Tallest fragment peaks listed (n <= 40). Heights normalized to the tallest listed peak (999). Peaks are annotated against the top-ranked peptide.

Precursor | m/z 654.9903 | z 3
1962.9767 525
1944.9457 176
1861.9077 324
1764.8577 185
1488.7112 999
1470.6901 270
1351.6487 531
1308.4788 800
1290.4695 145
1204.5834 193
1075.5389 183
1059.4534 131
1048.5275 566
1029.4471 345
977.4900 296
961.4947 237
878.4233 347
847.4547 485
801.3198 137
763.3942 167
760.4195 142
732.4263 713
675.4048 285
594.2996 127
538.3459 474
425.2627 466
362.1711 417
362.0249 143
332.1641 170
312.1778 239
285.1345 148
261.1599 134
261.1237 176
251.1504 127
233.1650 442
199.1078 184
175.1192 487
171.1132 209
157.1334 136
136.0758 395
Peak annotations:
- y1 +R, 175.1192
- y2 +H, 312.1778
- y3 +I, 425.2627
- y4 +I, 538.3459
- y5 +H, 675.4048
- y6 +G, 732.4263
- y7 +N(deam), 847.4547
- y8 +N, 961.4947
- y9 +N, 1075.5389
- y10 +E, 1204.5834
- y11 +F, 1351.6487
- y12 +H, 1488.7112
- y14 +YI, 1764.8577
- y15 +P, 1861.9077
- b2 +TP, 199.1078
- b3 +Y, 362.1711
- y4-NH3 2+, 261.1599
- y12-H2O, 1470.6901
- b5-H2O, 594.2996
- a2, 171.1132
- internal IH, 251.1504
- internal PY, 261.1237
- internal HF, 285.1345
- imm. Y, 136.0758
Top hit: TPYIHFENNN(deam)GHIIHR
Est. probability: 99%
Next best: -
Mods: deamidation on N10
Precursor mass error: -0.3 ppm
Explained intensity: 63%
Cleavages seen: 15 of 15
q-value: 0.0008
Order not fixed by the main ion series: none

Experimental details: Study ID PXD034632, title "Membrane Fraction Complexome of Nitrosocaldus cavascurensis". The sample derives from Candidatus Nitrosocaldus cavascurensis. The study investigates the subunit composition of the archaeal ammonia monooxygenase (AMO) complex using blue-native PAGE complexome profiling of membrane protein complexes. This dataset covers the thermophilic ammonia-oxidizing archaeon Nitrosocaldus cavascurensis, grown as a bioreactor batch culture; selected gel bands from one membrane preparation were analysed by mass spectrometry. The sample: material: cell membrane fraction; medium: freshwater medium with 1 mM ammonium chloride and 1 mM pyruvate; setting: bioreactor batch culture at 68 °C, pH 7.0; extract: n-dodecyl-beta-D-maltoside solubilized membrane proteins, blue-native PAGE gel bands. The proteins had been digested by trypsin. For these measurements the instrument was Q Exactive HF. Peaks come from MaxQuant's processed lists, in which most multiply charged fragments are given as 1+.